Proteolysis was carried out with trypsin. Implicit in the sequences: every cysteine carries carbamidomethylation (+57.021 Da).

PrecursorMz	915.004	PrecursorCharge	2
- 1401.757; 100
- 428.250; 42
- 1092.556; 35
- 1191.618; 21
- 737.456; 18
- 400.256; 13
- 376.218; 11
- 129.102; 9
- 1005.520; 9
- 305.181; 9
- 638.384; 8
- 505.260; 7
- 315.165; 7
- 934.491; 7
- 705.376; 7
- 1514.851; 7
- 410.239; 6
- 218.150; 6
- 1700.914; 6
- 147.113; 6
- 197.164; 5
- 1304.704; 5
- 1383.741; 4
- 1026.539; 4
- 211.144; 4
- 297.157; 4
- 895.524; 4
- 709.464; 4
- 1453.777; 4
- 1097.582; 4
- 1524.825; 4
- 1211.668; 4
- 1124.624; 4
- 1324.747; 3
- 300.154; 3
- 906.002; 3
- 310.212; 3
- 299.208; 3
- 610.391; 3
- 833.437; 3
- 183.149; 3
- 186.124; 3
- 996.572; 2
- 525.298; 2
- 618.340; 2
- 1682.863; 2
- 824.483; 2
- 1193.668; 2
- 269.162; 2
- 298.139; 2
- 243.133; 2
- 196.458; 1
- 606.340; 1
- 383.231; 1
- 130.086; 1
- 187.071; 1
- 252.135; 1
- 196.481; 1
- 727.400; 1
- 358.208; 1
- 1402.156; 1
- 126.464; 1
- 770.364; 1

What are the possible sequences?
* KGELPIVSATQSLEASAK	0.99

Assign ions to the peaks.
147.113 (y1 +K), 218.150 (y2 +A), 305.181 (y3 +S), 376.218 (y4 +A), 505.260 (y5 +E), 618.340 (y6 +L), 705.376 (y7 +S), 833.437 (y8 +Q), 934.491 (y9 +T), 1005.520 (y10 +A), 1092.556 (y11 +S), 1191.618 (y12 +V), 1304.704 (y13 +I), 1401.757 (y14 +P), 1514.851 (y15 +L), 1700.914 (y17 +GE), 186.124 (b2 +KG), 315.165 (b3 +E), 428.250 (b4 +L), 525.298 (b5 +P), 638.384 (b6 +I), 737.456 (b7 +V), 824.483 (b8 +S), 895.524 (b9 +A), 996.572 (b10 +T), 1124.624 (b11 +Q), 1211.668 (b12 +S), 606.340 (b12++), 1324.747 (b13 +L), 1453.777 (b14 +E), 727.400 (b14++), 1524.825 (b15 +A), 129.102 (y1-H2O), 130.086 (y1-NH3), 358.208 (y4-H2O), 1383.741 (y14-H2O), 297.157 (b3-H2O), 298.139 (b3-NH3), 410.239 (b4-H2O), 1193.668 (b12-H2O), 400.256 (a4), 610.391 (a6), 709.464 (a7), 906.002 (prec-H2O++), 183.149 (internal LP-CO), 187.071 (internal GE), 211.144 (internal LP), 243.133 (internal EL), 300.154 (internal GEL), 310.212 (internal PIV)

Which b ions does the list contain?
b2, b3, b4, b5, b6, b7, b8, b9, b10, b11, b12, b13, b14 and b15.